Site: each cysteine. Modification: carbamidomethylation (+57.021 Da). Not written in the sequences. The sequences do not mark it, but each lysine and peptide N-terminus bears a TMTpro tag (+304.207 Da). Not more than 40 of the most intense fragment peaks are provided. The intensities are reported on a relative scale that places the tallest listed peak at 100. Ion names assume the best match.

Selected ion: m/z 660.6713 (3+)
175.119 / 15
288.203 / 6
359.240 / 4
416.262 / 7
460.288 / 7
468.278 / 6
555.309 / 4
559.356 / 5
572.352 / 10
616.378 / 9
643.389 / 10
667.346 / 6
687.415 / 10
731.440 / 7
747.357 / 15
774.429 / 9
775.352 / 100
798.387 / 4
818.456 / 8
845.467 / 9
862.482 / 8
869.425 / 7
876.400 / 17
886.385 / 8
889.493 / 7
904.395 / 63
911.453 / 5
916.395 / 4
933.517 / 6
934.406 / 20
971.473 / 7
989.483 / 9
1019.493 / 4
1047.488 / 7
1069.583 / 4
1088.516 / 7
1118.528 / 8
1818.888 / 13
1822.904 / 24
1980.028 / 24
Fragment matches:
y1	175.12
y2	288.20
y3	359.24
y4	460.29
b1	468.28
b2	555.31
y5	559.36
y7	731.44
y8	862.48
b5-H2O	916.40
y9	933.52
b5	934.41
a6	1019.49
b6	1047.49
b7	1118.53
Interpretation: YSPEEIAMATVTALR and an aluminium ion in place of three protons (+23.958 Da), position not fixed by the fragments
Match probability: 0.90
Other possibilities: -
Taxon: Python bivittatus | Observed mass: 1978.992 Da

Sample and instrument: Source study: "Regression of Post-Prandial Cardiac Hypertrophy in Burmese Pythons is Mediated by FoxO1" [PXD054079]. The analysed material came from Python bivittatus. The sample: material: heart ventricle tissue; mixed: pooled feeding timepoints (TMT multiplex). Protein cleavage by trypsin. Run on Q Exactive HF-X. The software merged each recognised isotope cluster into one peak at charge 1.